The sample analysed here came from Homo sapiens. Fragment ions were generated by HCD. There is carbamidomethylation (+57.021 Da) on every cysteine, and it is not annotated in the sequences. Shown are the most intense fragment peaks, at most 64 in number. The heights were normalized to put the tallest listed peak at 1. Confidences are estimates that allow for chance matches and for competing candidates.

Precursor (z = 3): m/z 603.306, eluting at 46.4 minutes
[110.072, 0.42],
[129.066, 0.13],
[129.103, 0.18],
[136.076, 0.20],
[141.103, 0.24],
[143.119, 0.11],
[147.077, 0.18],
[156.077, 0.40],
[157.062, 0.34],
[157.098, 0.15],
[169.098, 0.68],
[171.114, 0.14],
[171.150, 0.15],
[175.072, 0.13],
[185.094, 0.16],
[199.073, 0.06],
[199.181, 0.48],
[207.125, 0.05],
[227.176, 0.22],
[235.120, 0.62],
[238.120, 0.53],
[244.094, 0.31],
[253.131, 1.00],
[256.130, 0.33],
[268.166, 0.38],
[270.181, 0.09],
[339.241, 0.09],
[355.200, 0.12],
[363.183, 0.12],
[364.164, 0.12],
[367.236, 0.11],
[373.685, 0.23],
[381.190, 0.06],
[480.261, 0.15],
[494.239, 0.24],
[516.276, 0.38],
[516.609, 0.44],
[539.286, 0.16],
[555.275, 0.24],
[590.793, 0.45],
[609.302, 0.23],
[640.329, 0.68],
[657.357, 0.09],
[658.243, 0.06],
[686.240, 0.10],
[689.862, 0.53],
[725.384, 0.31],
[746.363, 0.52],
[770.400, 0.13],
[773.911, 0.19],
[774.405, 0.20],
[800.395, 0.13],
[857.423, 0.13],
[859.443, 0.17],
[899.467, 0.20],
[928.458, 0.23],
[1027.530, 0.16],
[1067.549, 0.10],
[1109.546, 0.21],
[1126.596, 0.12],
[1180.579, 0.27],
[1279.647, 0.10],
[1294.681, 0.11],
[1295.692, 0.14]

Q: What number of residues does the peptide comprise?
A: The peptide has 17 residues.

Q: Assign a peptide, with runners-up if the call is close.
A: SSSPAVVASYLHEVQPH, 99%

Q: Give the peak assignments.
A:
- immonium H, 110.072
- immonium Y, 136.076
- internal PA-CO, 141.103
- internal AV-CO, 143.119
- a2+, 147.077
- y1+, 156.077
- b2-H2O+, 157.062
- internal SP-CO, 157.098
- internal PA, 169.098
- internal AV, 171.114
- b2+, 175.072
- internal SP, 185.094
- y2-H2O+, 235.120
- internal SPA-H2O, 238.120
- b3-H2O+, 244.094
- y2+, 253.131
- internal SPA, 256.130
- internal PAV, 268.166
- internal AVV, 270.181
- internal SPAV, 355.200
- y3-NH3+, 364.164
- internal PAVV, 367.236
- y6++, 373.685
- y3+, 381.190
- y4+, 480.261
- internal HEVQ, 494.239
- y14+++, 516.276
- y14+++ isotope, 516.609
- y9++, 555.275
- y10++, 590.793
- y5+, 609.302
- y11++, 640.329
- y12++, 689.862
- y13++, 725.384
- y6+, 746.363
- y14++, 773.911
- y14++ isotope, 774.405
- y7+, 859.443
- y9+, 1109.546
- y10+, 1180.579
- y11+, 1279.647